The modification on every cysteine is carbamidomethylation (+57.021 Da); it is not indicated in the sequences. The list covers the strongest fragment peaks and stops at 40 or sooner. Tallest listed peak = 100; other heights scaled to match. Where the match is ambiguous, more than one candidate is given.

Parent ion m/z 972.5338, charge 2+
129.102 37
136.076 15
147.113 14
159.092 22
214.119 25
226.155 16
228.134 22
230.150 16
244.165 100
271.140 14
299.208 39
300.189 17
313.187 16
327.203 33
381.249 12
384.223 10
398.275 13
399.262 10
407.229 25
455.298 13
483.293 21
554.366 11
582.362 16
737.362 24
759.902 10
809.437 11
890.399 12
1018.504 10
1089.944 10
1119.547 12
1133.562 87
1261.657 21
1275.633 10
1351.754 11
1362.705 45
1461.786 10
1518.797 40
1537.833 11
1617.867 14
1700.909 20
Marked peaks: 129.102 -> y1-H2O, 136.076 -> imm. Y, 147.113 -> y1, 159.092 -> imm. W, 214.119 -> GGV internal, 226.155 -> y2-H2O, 228.134 -> b3, 230.150 -> TK internal, 244.165 -> y2, 299.208 -> a4, 313.187 -> GGVV internal, 327.203 -> b4, 407.229 -> y3, 455.298 -> a6, 483.293 -> b6, 554.366 -> a7, 582.362 -> b7, 737.362 -> y6, 759.902 -> y14(2+), 809.437 -> y15(2+), 1018.504 -> y9-H2O, 1133.562 -> y10, 1261.657 -> y11, 1351.754 -> b15, 1362.705 -> y12, 1461.786 -> y13, 1518.797 -> y14, 1537.833 -> b16, 1617.867 -> y15, 1700.909 -> b17
ID: LGGVVGVTKPLADSGWYPK
Assignment confidence: confident
Also possible: none found
Mods: none | Chemical formula: C91H142N22O25 | Calculated monoisotopic mass: 1943.0516 Da | Share of listed intensity explained: 86% | Backbone bonds with an ion: 12 of 18 | Stretches of unproven order: L1-G3, P10-D13, S14-G15

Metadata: Recorded for this sample: organism: Metallosphaera javensis; material: whole cells; treatment: none (host monoculture). Protease for the digest: trypsin. Instrument: Orbitrap Exploris 480 (fragmentation by HCD).